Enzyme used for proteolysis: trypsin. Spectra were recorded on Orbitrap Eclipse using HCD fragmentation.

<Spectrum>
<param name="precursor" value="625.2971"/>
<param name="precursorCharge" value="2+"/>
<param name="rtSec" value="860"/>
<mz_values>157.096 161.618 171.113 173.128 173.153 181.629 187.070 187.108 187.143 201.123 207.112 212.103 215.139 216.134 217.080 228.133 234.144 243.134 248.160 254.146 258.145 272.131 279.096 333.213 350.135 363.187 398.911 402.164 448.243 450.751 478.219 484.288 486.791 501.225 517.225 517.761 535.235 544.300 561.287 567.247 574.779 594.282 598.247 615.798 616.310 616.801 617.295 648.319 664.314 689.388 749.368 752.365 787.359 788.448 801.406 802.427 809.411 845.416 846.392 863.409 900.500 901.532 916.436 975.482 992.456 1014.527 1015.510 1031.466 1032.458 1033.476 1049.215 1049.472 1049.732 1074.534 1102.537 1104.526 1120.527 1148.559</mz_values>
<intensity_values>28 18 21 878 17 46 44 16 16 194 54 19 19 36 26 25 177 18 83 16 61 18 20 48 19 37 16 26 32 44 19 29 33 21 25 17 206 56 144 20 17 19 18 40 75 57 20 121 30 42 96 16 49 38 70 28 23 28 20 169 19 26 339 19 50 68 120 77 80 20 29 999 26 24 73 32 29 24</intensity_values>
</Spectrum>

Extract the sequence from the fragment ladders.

Since the precursor at m/z 625.2971 has charge 2+, its neutral mass is 1248.580 Da.

y series from the C-terminal end, starting value H2O + H+ (19.018):
y2 248.160: +229.142 = possibly K + T (order not shown)
y3 363.187: +115.027 = D
y4 478.219: +115.032 = D
y5 535.235: +57.016 = G
y6 648.319: +113.084 = L/I
y7 749.368: +101.049 = T
y8 863.409: +114.041 = N
y9 992.456: +129.047 = E
y10 1049.472: +57.016 = G
Taking the last y ion from MH+ leaves 200.11 = possibly L/I + S, or T + V (order not shown)

Reading the b ions from the N-terminus, with a proton (1.007) as the start:
b2 201.123: +200.116 = possibly L/I + S, or T + V (order not shown)
b3 258.145: +57.022 = G
b5 501.225: +243.080 = possibly D + Q, or E + N (order not shown)

That gives {200.116}GENTLGDD{229.142}; these steps do not settle the rest. L = Leu or Ile.

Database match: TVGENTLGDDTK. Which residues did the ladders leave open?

The gap of 200.116 is TV, calculated 200.116.
The gap of 229.142 is TK, calculated 229.143.
Peptide mass: 1248.583 Da (calculated).

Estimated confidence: 0.99
Annotation:
| m/z | ion |
|---|---|
| 157.10 | internal VG |
| 171.11 | internal LG |
| 173.13 | a2 |
| 187.07 | internal GE |
| 187.14 | internal TL-CO |
| 201.12 | b2 |
| 215.14 | internal TL |
| 217.08 | internal DT |
| 248.16 | y2 |
| 258.15 | b3 |
| 363.19 | y3 |
| 402.16 | internal GENT |
| 478.22 | y4 |
| 501.23 | b5 |
| 517.23 | y5-H2O |
| 535.24 | y5 |
| 574.78 | y11 2+ |
| 648.32 | y6 |
| 749.37 | y7 |
| 846.39 | y8-NH3 |
| 863.41 | y8 |
| 992.46 | y9 |
| 1031.47 | y10-H2O |
| 1032.46 | y10-NH3 |
| 1049.47 | y10 |
Further peaks fit a co-eluting peptide: RDVLTTDDVSK (2+, m/z 624.82): y2 234.14, y3 333.21, y4 448.24, b4 484.29, y6 664.31, b7 801.41, b8 916.44, b9 1015.51, b10 1102.54